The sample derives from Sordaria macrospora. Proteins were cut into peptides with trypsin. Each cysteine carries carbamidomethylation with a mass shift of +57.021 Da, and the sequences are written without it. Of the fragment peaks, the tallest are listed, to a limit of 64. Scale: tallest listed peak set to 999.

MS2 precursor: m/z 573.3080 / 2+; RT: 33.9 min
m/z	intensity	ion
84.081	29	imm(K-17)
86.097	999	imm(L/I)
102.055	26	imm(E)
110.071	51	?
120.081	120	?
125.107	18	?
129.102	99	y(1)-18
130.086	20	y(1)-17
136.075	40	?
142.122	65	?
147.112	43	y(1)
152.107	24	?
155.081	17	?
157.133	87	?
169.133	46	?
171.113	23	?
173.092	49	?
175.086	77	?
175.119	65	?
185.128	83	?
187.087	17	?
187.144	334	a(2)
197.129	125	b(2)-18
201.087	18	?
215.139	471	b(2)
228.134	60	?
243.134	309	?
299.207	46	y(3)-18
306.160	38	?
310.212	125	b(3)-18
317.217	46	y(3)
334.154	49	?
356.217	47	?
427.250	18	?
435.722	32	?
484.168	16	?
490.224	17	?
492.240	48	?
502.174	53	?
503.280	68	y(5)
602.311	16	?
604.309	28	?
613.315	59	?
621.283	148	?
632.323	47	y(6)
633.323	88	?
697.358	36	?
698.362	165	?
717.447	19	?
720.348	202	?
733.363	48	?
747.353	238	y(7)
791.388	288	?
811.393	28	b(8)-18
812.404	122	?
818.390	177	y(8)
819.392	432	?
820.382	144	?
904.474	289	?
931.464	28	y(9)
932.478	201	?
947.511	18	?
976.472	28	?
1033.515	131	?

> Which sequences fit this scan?
LTIAN(deam)EADAVK (confidence 99%)

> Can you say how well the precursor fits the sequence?
The m/z should be 573.3061 in theory, so the error is +3.4 ppm.

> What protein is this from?
Elongation factor 3 (SMACR_03040, A0A8S8ZNZ7), residues 20 to 30.